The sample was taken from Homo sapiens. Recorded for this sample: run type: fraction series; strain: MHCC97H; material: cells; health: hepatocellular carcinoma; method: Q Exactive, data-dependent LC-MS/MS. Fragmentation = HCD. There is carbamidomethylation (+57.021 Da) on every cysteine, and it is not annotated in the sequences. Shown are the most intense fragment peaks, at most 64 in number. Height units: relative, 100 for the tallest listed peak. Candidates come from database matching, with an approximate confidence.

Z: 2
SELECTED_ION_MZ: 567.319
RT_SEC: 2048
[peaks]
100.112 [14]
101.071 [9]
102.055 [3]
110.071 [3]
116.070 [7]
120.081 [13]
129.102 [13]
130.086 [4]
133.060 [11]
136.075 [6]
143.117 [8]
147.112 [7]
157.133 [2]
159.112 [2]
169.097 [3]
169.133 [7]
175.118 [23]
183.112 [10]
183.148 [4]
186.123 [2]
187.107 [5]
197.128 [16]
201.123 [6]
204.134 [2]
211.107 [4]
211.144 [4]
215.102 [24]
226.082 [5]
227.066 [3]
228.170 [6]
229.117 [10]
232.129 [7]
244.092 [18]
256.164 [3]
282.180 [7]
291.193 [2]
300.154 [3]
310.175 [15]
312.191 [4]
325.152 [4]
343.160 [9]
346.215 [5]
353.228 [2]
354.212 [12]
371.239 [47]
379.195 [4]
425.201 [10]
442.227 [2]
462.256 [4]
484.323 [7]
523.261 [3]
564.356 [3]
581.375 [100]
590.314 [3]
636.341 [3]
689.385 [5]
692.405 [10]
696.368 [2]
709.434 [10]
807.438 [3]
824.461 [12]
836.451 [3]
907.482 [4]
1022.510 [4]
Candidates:
- (-17.03)-QVVDQPLPVR (prob. 99%)
Modified residues: cyclisation to pyroglutamate on the N-terminus
Elemental formula: C51H84N14O15
Explained intensity: 66%
From protein: Fatty acid synthase (FASN, P49327)
Position in protein: 375-384
Neutral mass: 1132.623 Da
Stretches of unproven order: Q1-V2, P8-V9
Matched peaks: 101.071 [imm. Q] | 169.133 [int. PV-CO] | 175.118 [y1] | 183.112 [a2] | 183.148 [int. PL-CO] | 187.107 [int. VD-CO] | 197.128 [int. PV] | 211.107 [b2] | 211.144 [int. PL] | 215.102 [int. VD] | 244.092 [int. DQ] | 282.180 [a3] | 291.193 [y5++] | 310.175 [b3] | 343.160 [int. VDQ] | 353.228 [y3-H2O] | 354.212 [y3-NH3] | 371.239 [y3] | 425.201 [b4] | 442.227 [int. VVDQ] | 484.323 [y4] | 581.375 [y5] | 692.405 [y6-NH3] | 709.434 [y6] | 807.438 [y7-NH3] | 824.461 [y7]